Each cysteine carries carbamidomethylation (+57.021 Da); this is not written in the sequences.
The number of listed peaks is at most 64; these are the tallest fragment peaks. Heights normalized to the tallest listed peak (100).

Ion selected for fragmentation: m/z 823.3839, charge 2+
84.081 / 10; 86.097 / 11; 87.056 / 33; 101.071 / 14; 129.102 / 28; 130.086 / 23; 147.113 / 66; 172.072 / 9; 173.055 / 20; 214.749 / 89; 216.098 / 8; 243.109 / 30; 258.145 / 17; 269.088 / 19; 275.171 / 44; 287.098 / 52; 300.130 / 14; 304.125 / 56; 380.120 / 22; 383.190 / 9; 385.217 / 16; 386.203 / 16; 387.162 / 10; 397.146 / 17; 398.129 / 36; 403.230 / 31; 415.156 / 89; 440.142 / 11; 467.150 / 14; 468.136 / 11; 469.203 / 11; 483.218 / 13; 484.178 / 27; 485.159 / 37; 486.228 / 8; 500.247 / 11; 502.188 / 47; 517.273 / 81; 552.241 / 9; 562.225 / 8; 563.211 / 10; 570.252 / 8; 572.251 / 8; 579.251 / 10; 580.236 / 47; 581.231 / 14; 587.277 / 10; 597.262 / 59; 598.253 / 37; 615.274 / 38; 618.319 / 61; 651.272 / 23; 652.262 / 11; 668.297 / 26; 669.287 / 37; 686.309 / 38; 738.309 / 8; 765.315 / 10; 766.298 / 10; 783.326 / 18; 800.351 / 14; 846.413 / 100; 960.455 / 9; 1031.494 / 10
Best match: DGNQSLANPMTNQQK - 99%
Modified residues: none | Calculated mass: 1644.7526 Da | Matched intensity: 73% | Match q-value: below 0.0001 | Source protein: 2-isopropylmalate synthase (CNAG_05496, J9VZR6) | Protein positions: 42-56 | Organism: Cryptococcus neoformans | Residues whose order the peaks leave open: D1-G2, P9-M10
Assignments: 147.113 y1, 275.171 y2, 403.230 y3, 517.273 y4, 618.319 y5, 846.413 y7, 960.455 y8, 1031.494 y9, 173.055 b2, 287.098 b3, 415.156 b4, 502.188 b5, 615.274 b6, 686.309 b7, 800.351 b8, 129.102 y1-18, 130.086 y1-17, 258.145 y2-17, 385.217 y3-18, 386.203 y3-17, 500.247 y4-17, 269.088 b3-18, 397.146 b4-18, 398.129 b4-17, 484.178 b5-18, 485.159 b5-17, 597.262 b6-18, 668.297 b7-18, 669.287 b7-17, 783.326 b8-17, 387.162 a4, 587.277 a6, 172.072 internal-GN, 216.098 internal-QS, 243.109 internal-NQ, 300.130 internal-GNQ, 572.251 internal-PMTNQ, 84.081 imm. K-17, 86.097 imm. L/I, 87.056 imm. N, 101.071 imm. Q

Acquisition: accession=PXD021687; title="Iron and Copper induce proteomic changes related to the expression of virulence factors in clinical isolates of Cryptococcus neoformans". Species of origin: Cryptococcus neoformans VNI. enzyme=trypsin. The measurements were made on Q Exactive HF.